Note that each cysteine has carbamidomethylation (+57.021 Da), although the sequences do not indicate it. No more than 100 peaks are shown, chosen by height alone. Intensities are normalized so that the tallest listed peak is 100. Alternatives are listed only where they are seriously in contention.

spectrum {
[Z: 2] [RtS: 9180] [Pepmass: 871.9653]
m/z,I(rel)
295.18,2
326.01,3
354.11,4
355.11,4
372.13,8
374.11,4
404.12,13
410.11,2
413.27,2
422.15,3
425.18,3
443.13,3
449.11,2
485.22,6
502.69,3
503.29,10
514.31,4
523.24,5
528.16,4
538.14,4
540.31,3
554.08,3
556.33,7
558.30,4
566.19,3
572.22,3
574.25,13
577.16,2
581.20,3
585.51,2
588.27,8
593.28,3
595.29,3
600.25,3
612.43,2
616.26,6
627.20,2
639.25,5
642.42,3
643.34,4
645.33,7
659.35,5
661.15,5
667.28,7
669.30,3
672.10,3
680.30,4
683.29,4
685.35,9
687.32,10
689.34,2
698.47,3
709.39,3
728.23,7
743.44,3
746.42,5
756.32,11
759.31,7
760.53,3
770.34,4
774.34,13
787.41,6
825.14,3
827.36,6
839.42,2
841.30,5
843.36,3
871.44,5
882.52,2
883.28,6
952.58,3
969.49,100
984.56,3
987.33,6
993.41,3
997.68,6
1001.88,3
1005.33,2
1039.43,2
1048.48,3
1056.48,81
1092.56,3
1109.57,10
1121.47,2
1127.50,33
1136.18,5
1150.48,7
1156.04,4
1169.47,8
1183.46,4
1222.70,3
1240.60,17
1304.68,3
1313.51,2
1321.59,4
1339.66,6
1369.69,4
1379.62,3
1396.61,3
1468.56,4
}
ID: MLEELASPLNAAVGATR (prob. 0.99)
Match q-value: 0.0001
Ions assigned: b(3) at 374.11 | y(4) at 404.12 | y(5) at 503.29 | y(6)-H2O at 556.33 | y(6) at 574.25 | a(5) at 588.27 | b(5) at 616.26 | y(7) at 645.33 | a(6) at 659.35 | b(6)-H2O at 669.30 | y(14)^2 at 685.35 | b(6) at 687.32 | a(7) at 746.42 | b(7)-H2O at 756.32 | y(8) at 759.31 | b(7) at 774.34 | a(8) at 843.36 | y(10) at 969.49 | b(9) at 984.56 | y(11) at 1056.48 | y(12)-H2O at 1109.57 | y(12) at 1127.50 | b(11) at 1169.47 | b(12) or y(13) at 1240.60 | b(13)-H2O at 1321.59 | b(13) at 1339.66 | y(14) at 1369.69 | b(14)-NH3 at 1379.62 | b(14) at 1396.61

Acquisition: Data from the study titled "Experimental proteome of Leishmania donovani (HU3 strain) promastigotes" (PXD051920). Taxon: Leishmania donovani. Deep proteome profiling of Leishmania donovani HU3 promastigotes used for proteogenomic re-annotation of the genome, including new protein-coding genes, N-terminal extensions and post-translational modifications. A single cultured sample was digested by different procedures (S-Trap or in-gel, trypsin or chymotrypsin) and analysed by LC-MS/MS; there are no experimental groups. Mid-log promastigotes lysed in SDS/urea buffer; S-Trap trypsin digestion or short-run SDS-PAGE in-gel digestion with trypsin or chymotrypsin; C18 desalting; nanoLC (180 min gradient, C18) on LTQ-Orbitrap Velos Pro, top-20 DDA with dynamic exclusion. The proteins underwent trypsin digestion. Mass spectrometer used: LTQ Orbitrap Velos. Fragment tolerance: 0.5 m/z.